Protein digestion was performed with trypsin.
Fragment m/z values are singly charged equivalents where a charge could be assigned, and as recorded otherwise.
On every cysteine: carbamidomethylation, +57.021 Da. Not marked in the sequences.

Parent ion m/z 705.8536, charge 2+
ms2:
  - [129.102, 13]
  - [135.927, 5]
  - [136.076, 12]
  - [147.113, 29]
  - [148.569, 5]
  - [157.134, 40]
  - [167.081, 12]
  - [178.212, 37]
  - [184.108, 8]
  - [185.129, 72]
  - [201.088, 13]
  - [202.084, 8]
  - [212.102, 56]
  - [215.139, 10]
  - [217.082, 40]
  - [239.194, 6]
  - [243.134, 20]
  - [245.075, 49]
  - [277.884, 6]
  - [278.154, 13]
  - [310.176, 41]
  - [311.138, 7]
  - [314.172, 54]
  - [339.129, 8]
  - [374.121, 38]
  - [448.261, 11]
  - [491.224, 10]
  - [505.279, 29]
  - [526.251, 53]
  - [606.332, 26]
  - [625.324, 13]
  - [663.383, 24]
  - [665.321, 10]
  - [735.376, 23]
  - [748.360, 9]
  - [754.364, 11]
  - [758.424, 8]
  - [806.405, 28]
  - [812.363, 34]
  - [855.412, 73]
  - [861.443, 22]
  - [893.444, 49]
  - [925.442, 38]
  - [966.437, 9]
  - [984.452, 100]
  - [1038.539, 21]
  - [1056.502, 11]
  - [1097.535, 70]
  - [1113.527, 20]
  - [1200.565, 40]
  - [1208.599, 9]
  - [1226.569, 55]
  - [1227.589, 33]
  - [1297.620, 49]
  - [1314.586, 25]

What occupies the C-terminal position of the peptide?
Residue: lysine (K).

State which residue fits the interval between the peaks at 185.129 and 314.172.
A difference of 129.043 is observed; it matches glutamate (E), residue mass 129.043.

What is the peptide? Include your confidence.
IAELETEVSEYK
Certainty: confident

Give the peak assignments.
- 147.113: y1
- 310.176: y2
- 526.251: y4
- 625.324: y5
- 754.364: y6
- 855.412: y7
- 984.452: y8
- 1097.535: y9
- 1226.569: y10
- 1297.620: y11
- 185.129: b2
- 314.172: b3
- 129.102: y1-H2O
- 966.437: y8-H2O
- 157.134: a2
- 201.088: internal-AE
- 215.139: internal-EL-CO
- 217.082: internal-SE
- 243.134: internal-EL
- 136.076: Y immonium